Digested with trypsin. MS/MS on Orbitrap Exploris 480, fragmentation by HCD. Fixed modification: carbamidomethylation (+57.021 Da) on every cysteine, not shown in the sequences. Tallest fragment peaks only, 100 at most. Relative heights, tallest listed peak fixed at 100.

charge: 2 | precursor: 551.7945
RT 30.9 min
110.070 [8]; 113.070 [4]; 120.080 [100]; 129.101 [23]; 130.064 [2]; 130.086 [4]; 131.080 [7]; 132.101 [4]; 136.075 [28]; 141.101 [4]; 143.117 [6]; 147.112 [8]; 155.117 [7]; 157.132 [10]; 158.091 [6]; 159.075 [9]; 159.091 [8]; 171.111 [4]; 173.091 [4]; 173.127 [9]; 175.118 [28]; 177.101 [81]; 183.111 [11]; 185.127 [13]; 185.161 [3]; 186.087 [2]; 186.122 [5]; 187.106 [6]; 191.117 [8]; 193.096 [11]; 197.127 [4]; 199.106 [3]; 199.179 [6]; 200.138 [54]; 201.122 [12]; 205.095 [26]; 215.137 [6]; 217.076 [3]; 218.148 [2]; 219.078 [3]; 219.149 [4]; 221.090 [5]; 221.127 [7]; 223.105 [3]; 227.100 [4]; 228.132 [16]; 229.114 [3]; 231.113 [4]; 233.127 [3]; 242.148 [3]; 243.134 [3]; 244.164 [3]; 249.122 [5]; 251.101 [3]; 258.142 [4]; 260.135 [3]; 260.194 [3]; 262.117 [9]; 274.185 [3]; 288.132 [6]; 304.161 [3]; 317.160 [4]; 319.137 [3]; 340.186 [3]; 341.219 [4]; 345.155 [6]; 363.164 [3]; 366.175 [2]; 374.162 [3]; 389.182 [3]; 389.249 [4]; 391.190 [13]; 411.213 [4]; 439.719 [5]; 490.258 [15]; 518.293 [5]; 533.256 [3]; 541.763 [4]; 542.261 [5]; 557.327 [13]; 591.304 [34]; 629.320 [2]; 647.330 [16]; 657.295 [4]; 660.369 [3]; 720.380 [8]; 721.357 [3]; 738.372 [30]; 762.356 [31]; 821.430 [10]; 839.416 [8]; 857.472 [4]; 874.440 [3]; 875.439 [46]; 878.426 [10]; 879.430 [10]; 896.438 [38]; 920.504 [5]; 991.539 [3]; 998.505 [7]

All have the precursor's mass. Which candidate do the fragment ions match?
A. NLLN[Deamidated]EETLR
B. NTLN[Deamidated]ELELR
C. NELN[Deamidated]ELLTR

Choose A, NLLN[Deamidated]EETLR. b and y ions that find a matching peak: 8 for A, 1 for B and 2 for C.

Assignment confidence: 90%
Fragment ions: y1 175.118; y3 389.249; y4 518.293; y5 647.330; y6 762.356; y7 875.439; b2 228.132; b3 341.219; y1-NH3 158.091; y5-H2O 629.320; a2 200.138